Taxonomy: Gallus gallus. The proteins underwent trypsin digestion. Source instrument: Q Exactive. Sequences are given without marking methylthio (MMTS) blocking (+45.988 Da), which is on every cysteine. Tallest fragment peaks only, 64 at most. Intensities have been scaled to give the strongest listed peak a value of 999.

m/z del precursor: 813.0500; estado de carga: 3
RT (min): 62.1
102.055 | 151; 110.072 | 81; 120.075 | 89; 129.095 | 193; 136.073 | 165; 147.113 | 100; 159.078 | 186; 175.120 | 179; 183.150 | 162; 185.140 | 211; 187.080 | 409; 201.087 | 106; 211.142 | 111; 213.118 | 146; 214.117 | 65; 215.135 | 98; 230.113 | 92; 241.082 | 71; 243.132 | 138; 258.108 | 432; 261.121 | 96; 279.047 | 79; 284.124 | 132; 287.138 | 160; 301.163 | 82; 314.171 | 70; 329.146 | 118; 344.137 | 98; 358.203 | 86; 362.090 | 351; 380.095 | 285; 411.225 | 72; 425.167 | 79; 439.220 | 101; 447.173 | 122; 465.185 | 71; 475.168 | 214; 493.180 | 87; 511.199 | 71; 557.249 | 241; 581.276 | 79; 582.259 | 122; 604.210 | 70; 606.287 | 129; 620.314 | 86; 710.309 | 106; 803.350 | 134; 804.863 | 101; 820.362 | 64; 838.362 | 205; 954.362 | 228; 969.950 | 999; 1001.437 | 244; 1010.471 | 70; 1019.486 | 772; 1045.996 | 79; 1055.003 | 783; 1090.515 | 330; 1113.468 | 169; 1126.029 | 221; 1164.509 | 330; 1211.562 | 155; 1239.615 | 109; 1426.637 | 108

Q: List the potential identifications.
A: {"GEAAAVGSRPDAGSPLYQENYER": "high, 99%"}

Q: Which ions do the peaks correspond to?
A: 102.055 is imm. E, 136.073 is imm. Y, 159.078 is a2, 175.120 is y1, 201.087 is EA internal, 214.117 is AAA internal, 230.113 is a3, 258.108 is b3, 284.124 is PDA internal, 287.138 is y2-NH3, 301.163 is GSR internal, 329.146 is b4, 581.276 is y4, 606.287 is y9++, 710.309 is y5, 820.362 is y6-H2O, 838.362 is y6, 969.950 is y17++, 1001.437 is y7, 1010.471 is y18-H2O++, 1019.486 is y18++, 1045.996 is y19-H2O++, 1055.003 is y19++, 1090.515 is y20++, 1126.029 is y21++, 1211.562 is y9, 1426.637 is y12

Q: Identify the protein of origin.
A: Methylcrotonoyl-CoA carboxylase beta chain, mitochondrial (MCCC2, F1P531), residues 23 to 45.

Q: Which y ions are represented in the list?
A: y1, y4, y5, y6, y7, y9, y12, y17, y18, y19, y20 and y21.

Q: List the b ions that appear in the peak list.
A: b3 and b4.